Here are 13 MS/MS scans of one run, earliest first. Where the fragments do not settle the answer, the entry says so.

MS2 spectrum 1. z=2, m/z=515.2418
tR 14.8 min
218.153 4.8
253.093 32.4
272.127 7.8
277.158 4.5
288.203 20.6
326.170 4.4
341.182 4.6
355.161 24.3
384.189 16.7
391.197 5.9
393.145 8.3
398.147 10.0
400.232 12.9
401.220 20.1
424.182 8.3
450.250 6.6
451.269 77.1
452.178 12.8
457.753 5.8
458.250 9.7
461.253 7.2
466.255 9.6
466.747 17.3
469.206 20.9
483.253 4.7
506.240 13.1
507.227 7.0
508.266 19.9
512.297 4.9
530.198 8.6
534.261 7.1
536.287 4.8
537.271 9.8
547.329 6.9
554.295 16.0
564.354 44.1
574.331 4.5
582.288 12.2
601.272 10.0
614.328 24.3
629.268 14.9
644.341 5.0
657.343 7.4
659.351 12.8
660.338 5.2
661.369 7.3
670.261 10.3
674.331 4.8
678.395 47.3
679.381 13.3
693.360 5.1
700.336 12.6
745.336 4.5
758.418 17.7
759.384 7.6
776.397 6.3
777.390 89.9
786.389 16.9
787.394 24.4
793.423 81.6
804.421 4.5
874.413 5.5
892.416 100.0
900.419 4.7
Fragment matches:
  614.328 y5
  777.390 y6
  892.416 y7
  253.093 b2
  530.198 b4
  629.268 b5
  384.189 y3-NH3
  483.253 y4-NH3
  759.384 y6-H2O
  874.413 y7-H2O
  398.147 b3-H2O
  601.272 a5
  506.240 prec-H2O 2+
  326.170 internal-VPE
Proposed peptide: HDYNVPER (almost certain)

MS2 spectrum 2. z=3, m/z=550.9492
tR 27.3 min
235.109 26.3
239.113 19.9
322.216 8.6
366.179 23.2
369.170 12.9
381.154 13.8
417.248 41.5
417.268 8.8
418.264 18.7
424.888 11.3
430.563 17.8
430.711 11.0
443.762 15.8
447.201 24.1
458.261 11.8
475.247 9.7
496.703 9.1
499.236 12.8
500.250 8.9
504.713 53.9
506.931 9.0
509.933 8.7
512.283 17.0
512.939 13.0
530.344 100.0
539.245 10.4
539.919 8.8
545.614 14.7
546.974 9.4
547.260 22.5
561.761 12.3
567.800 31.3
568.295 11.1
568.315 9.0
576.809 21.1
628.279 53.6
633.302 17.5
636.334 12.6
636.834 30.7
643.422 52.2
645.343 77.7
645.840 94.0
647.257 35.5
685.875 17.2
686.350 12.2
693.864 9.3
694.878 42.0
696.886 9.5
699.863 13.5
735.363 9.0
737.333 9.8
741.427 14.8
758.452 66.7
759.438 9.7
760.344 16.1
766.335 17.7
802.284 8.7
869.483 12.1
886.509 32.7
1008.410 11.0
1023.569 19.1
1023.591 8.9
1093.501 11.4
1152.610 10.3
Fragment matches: none
Proposed peptide: no peptide assigned

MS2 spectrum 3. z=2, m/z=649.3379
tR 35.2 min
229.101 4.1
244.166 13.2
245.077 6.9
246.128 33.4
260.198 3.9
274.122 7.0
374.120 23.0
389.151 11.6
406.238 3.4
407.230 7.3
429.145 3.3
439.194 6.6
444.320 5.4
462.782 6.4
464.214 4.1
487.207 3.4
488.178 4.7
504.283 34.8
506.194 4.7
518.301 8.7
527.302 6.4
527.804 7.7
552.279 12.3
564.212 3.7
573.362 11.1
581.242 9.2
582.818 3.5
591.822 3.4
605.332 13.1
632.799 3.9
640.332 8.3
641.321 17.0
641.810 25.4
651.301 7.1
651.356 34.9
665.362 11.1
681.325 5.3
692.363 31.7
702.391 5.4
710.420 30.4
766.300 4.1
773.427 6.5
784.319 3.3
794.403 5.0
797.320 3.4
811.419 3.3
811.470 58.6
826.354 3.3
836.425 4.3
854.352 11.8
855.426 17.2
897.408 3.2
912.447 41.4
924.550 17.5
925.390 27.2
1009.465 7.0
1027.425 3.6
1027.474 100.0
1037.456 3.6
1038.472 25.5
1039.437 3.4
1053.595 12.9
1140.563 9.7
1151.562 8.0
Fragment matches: none
Proposed peptide: unassigned

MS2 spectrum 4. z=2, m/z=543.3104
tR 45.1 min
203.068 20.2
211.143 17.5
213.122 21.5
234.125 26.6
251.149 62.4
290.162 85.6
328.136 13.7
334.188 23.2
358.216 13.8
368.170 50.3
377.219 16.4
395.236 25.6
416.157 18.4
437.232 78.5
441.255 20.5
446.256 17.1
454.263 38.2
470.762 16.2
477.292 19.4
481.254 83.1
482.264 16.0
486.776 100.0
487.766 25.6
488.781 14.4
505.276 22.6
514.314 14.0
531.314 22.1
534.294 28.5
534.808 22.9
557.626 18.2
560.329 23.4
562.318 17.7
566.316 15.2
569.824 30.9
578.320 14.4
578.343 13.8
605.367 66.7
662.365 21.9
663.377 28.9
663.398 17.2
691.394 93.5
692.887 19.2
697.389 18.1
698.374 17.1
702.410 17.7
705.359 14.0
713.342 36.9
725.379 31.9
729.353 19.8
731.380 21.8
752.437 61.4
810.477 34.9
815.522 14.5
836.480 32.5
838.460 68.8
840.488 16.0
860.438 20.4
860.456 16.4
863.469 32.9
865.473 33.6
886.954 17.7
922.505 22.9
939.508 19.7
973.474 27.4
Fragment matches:
  395.236 y3
  605.367 y5
  752.437 y6
  486.776 y8 2+
  251.149 b2
  334.188 b3
  481.254 b4
  691.394 b6
  838.460 b7
  939.508 b8
  377.219 y3-H2O
  663.398 a6
  534.808 prec-NH3 2+
  358.216 internal-FPL
  368.170 internal-HT(-h2o)F
Proposed peptide: LHT(-h2o)FPLFTK (highly likely)

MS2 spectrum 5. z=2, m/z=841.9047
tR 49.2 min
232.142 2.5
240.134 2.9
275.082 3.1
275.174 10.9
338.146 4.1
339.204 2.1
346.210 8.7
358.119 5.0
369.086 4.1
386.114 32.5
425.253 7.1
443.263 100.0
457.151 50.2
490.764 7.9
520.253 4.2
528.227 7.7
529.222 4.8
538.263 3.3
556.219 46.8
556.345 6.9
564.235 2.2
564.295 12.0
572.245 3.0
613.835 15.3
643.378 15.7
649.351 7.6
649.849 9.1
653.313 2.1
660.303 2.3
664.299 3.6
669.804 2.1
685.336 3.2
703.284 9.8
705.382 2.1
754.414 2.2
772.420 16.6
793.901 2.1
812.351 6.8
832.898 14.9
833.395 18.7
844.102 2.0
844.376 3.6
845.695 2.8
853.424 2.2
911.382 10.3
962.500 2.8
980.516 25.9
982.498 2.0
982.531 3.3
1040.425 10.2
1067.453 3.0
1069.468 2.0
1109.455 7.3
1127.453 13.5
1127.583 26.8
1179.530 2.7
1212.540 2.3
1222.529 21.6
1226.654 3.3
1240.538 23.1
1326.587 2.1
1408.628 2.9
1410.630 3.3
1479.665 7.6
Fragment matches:
  275.174 y3
  346.210 y4
  443.263 y5
  556.345 y6
  643.378 y7
  772.420 y8
  980.516 y10
  490.764 y10 2+
  1127.583 y11
  564.295 y11 2+
  1226.654 y12
  613.835 y12 2+
  649.351 y13 2+
  275.082 b2
  386.114 b3
  457.151 b4
  556.219 b5
  703.284 b6
  911.382 b8
  1040.425 b9
  1127.453 b10
  564.235 b10 2+
  1240.538 b11
  1408.628 b13
  1479.665 b14
  754.414 y8-H2O
  962.500 y10-H2O
  369.086 b3-NH3
  1109.455 b10-H2O
  1222.529 b11-H2O
  660.303 b12-H2O 2+
  358.119 a3
  528.227 a5
  1212.540 a11
  832.898 prec-H2O 2+
  833.395 prec-NH3 2+
  240.134 internal-PAA
  338.146 internal-HAE
  649.849 y13 2+ iso1
Proposed peptide: C(cam)NQ(-nh3)AVFHAESIPAAGK (about even) or C(cam)N(-nh3)QAVFHAESIPAAGK (less likely)
Too few site-determining ions to place the modification firmly.

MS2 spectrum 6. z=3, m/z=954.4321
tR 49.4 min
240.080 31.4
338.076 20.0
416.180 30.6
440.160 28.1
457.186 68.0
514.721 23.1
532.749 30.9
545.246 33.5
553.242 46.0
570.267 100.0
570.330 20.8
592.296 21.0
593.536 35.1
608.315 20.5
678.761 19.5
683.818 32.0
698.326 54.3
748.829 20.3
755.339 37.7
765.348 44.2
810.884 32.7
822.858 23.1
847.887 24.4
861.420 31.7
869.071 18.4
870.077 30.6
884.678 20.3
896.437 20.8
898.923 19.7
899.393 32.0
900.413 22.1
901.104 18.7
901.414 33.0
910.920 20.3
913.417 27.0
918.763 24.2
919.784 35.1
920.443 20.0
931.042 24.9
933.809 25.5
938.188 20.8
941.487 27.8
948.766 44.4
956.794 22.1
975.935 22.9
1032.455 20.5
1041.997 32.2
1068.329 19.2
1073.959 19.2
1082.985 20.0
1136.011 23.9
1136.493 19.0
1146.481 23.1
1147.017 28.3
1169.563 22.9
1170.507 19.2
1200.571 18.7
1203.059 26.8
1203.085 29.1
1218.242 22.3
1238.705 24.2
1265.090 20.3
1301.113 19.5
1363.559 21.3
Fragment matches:
  755.339 y6
  913.417 y8
  1170.507 y10
  748.829 y12 2+
  899.393 y15 2+
  1203.059 y20 2+
  457.186 b4
  570.267 b5
  698.326 b6
  532.749 b9 2+
  1073.959 y18-NH3 2+
  240.080 b2-H2O
  440.160 b4-NH3
  553.242 b5-NH3
  1200.571 b11-H2O
  901.414 b15-H2O 2+
  948.766 prec-NH3 3+
Proposed peptide: C(cam)PQAIQTQHPGFYYQESAYQSMAR (highly likely)

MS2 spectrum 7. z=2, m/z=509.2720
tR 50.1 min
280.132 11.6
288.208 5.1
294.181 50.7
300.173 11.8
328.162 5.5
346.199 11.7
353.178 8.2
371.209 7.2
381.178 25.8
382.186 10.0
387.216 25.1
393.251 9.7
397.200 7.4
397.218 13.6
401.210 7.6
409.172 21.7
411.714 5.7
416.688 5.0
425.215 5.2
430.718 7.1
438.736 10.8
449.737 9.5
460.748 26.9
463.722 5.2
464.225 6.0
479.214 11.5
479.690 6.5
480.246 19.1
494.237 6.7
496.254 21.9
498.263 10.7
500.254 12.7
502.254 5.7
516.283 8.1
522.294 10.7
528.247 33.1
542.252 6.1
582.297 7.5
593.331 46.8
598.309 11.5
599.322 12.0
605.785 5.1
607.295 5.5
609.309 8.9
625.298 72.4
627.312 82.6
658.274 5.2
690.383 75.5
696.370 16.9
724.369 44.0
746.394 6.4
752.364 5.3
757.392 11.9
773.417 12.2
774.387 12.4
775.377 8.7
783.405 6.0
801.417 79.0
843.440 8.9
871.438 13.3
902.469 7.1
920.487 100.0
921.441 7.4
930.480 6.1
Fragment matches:
  294.181 y2
  393.251 y3
  522.294 y4
  593.331 y5
  690.383 y6
  773.417 y7
  387.216 y7 2+
  920.487 y8
  460.748 y8 2+
  328.162 b3
  425.215 b4
  496.254 b5
  625.298 b6
  724.369 b7
  871.438 b8
  902.469 y8-H2O
  607.295 b6-H2O
  300.173 a3
  696.370 a7
  843.440 a8
  381.178 internal-T(-h2o)PAE
Proposed peptide: PFT(-h2o)PAEVFK (highly likely)

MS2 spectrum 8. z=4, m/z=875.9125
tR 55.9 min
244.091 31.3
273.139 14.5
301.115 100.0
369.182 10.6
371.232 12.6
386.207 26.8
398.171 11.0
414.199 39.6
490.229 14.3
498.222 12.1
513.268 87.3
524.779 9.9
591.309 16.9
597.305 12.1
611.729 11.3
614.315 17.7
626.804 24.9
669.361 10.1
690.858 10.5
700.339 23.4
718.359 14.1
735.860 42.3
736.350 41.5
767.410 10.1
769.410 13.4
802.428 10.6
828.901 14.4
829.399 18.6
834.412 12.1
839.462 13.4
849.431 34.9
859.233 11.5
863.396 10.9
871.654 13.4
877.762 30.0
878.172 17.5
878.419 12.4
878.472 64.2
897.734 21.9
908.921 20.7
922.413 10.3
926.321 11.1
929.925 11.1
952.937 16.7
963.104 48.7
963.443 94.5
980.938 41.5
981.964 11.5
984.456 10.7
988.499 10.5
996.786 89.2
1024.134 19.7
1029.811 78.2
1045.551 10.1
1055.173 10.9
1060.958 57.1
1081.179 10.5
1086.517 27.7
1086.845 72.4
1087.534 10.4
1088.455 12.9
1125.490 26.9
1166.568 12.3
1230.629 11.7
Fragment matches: none
Proposed peptide: no reliable match

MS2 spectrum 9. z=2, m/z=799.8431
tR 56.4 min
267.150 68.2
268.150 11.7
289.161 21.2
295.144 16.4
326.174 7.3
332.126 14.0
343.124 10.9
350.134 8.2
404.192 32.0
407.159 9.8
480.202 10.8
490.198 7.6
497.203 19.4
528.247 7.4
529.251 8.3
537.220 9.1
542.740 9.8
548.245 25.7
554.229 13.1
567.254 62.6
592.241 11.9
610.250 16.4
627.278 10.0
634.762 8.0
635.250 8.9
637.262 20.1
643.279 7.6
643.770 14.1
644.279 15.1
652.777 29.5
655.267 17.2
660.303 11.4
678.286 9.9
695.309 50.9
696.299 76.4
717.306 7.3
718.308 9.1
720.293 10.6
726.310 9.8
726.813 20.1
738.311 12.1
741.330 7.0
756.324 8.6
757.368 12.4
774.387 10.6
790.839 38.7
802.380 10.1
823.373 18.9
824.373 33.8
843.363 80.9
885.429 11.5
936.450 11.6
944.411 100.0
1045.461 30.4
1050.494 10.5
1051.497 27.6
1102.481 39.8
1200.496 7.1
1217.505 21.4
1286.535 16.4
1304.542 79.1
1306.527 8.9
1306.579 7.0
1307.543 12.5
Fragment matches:
  289.161 y3
  404.192 y4
  567.254 y5
  696.299 y6
  843.363 y7
  944.411 y8
  1045.461 y9
  1102.481 y10
  1217.505 y11
  1304.542 y12
  652.777 y12 2+
  726.310 y13 2+
  295.144 b2
  497.203 b4
  554.229 b5
  655.267 b6
  756.324 b7
  678.286 y6-H2O
  542.740 y10-H2O 2+
  1200.496 y11-NH3
  1286.535 y12-H2O
  643.770 y12-H2O 2+
  717.306 y13-H2O 2+
  637.262 b6-H2O
  738.311 b7-H2O
  267.150 a2
  627.278 a6
  790.839 prec-H2O 2+
  332.126 internal-FSD-H2O
  350.134 internal-FSD
  407.159 internal-FSDG
Proposed peptide: FFSDGTTFEYN(deam)GGR (almost certain)

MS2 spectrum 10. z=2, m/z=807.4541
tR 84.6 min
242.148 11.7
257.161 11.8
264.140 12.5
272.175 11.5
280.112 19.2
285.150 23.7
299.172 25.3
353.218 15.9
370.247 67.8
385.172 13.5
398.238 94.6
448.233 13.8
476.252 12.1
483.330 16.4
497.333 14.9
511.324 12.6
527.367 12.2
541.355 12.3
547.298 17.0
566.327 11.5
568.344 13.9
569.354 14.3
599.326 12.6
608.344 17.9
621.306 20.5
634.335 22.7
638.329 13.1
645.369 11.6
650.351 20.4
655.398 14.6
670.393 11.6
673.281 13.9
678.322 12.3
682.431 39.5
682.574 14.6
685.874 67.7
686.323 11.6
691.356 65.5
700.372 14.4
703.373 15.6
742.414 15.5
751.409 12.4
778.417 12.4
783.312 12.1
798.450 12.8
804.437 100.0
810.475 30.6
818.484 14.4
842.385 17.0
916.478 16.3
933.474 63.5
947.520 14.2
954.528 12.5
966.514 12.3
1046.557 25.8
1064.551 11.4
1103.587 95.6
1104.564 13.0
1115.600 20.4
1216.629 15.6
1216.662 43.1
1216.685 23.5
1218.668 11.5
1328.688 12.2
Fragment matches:
  448.233 y3
  547.298 y4
  634.335 y5
  691.356 y6
  804.437 y7
  933.474 y8
  1046.557 y9
  1103.587 y10
  1216.662 y11
  242.148 b3
  299.172 b4
  398.238 b5
  511.324 b6
  568.344 b7
  810.475 b9
  370.247 a5
  483.330 a6
  798.450 prec-H2O 2+
Proposed peptide: IGAGVIGLELGSVWSR (almost certain)

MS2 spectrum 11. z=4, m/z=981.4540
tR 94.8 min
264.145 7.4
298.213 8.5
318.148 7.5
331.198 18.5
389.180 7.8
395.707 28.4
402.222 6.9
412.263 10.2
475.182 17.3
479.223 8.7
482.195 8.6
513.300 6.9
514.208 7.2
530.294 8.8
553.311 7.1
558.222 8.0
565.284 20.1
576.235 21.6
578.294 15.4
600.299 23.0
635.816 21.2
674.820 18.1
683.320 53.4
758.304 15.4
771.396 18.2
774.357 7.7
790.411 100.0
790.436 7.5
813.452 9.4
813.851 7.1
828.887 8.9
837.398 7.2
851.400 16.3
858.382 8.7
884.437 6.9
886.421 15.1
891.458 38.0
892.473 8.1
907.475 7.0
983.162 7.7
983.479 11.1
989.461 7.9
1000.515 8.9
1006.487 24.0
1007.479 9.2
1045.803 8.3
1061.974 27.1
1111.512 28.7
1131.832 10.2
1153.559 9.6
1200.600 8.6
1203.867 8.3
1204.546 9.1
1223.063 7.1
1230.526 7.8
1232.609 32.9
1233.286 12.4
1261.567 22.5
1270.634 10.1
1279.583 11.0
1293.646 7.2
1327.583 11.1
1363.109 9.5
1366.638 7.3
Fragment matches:
  331.198 y3
  530.294 y5
  790.411 y7
  395.707 y7 2+
  891.458 y8
  1006.487 y9
  1153.559 y10
  683.320 y12 2+
  298.213 b3
  513.300 b5
  989.461 y9-NH3
  389.180 internal-PYQ
  475.182 internal-DPDF
Proposed peptide: ALINTGNNDVEAAMNWVFEHQSDPDFDTPYQAPSK as its M+1 isotope (about even) or ALINTGNN(deam)DVEAAMNWVFEHQSDPDFDTPYQAPSK (less likely) or ALINTGN(deam)NDVEAAMNWVFEHQSDPDFDTPYQAPSK (less likely) or ALINTGNNDVEAAMN(deam)WVFEHQSDPDFDTPYQAPSK (less likely)
Either deamidation, or the instrument picked a heavier isotope.

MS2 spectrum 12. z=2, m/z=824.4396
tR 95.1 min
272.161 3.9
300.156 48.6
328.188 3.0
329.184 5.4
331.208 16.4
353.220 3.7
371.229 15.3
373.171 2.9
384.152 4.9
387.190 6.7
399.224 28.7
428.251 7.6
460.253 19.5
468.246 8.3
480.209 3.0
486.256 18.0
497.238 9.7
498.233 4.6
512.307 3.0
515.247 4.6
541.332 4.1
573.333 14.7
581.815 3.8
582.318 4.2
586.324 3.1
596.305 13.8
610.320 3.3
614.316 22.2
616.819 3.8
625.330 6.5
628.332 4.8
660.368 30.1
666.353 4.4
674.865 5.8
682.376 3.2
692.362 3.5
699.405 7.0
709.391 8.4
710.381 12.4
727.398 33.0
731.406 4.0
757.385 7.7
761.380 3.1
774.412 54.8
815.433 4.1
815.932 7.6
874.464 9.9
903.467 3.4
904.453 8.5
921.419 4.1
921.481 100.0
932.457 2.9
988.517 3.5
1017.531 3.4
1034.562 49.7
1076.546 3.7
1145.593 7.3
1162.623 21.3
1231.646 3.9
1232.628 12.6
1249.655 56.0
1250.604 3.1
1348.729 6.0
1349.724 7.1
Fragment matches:
  331.208 y3
  573.333 y5
  660.368 y6
  774.412 y7
  921.481 y8
  1034.562 y9
  1162.623 y10
  581.815 y10 2+
  1249.655 y11
  625.330 y11 2+
  1348.729 y12
  674.865 y12 2+
  731.406 y13 2+
  300.156 b3
  399.224 b4
  486.256 b5
  614.316 b6
  727.398 b7
  874.464 b8
  988.517 b9
  757.385 y7-NH3
  903.467 y8-H2O
  904.453 y8-NH3
  1017.531 y9-NH3
  1145.593 y10-NH3
  1231.646 y11-H2O
  1232.628 y11-NH3
  616.819 y11-NH3 2+
  666.353 y12-NH3 2+
  468.246 b5-H2O
  596.305 b6-H2O
  709.391 b7-H2O
  272.161 a3
  371.229 a4
  586.324 a6
  699.405 a7
  815.433 prec-H2O 2+
  815.932 prec-NH3 2+
  328.188 internal-DLV
  329.184 internal-SQL
  387.190 internal-SVE(me)G
  428.251 internal-LVSQ
  582.318 y10 2+ iso1
  1349.724 y12 iso1
Proposed peptide: ADLVSQLFNSVE(me)GVR (less likely)

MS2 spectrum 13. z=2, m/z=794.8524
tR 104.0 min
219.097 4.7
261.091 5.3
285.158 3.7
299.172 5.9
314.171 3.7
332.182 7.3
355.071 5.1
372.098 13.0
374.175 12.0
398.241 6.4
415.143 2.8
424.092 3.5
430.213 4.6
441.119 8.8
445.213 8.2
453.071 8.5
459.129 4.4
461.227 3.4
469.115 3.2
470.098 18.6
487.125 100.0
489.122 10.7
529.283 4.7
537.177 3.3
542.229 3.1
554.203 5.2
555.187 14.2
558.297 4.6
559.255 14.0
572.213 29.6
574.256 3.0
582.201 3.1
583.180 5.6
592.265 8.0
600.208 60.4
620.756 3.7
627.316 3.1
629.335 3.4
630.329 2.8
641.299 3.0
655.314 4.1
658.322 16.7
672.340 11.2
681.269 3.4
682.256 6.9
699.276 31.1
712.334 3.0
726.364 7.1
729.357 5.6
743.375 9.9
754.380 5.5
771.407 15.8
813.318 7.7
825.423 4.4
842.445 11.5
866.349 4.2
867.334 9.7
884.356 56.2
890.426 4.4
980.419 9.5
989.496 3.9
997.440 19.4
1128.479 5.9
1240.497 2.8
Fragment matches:
  219.097 y2
  332.182 y3
  461.227 y4
  592.265 y5
  890.426 y8
  989.496 y9
  372.098 b3
  487.125 b4
  600.208 b5
  699.276 b6
  813.318 b7
  884.356 b8
  997.440 b9
  1128.479 b10
  314.171 y3-H2O
  574.256 y5-H2O
  355.071 b3-NH3
  469.115 b4-H2O
  470.098 b4-NH3
  582.201 b5-H2O
  583.180 b5-NH3
  681.269 b6-H2O
  682.256 b6-NH3
  866.349 b8-H2O
  867.334 b8-NH3
  980.419 b9-NH3
  1240.497 b11-NH3
  459.129 a4
  572.213 a5
  261.091 internal-ME
  285.158 internal-VNA
  299.172 internal-NAI
  374.175 internal-IME
  398.241 internal-IVNA
  430.213 internal-NAIM
  445.213 internal-AIME
Proposed peptide: C(cam)N(-nh3)NDIVNAIMELAE (less likely) or C(cam)NN(-nh3)DIVNAIMELAE (less likely)
Too few site-determining ions to place the modification firmly.

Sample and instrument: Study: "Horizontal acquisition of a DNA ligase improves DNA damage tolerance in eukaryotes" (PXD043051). This one is from Adineta vaga. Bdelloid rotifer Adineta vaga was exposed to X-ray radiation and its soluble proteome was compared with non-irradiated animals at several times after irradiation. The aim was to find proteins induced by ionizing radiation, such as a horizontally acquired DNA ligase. The sample: material: whole animal soluble protein extract. The digesting enzyme was trypsin. The measurements were made on timsTOF Pro.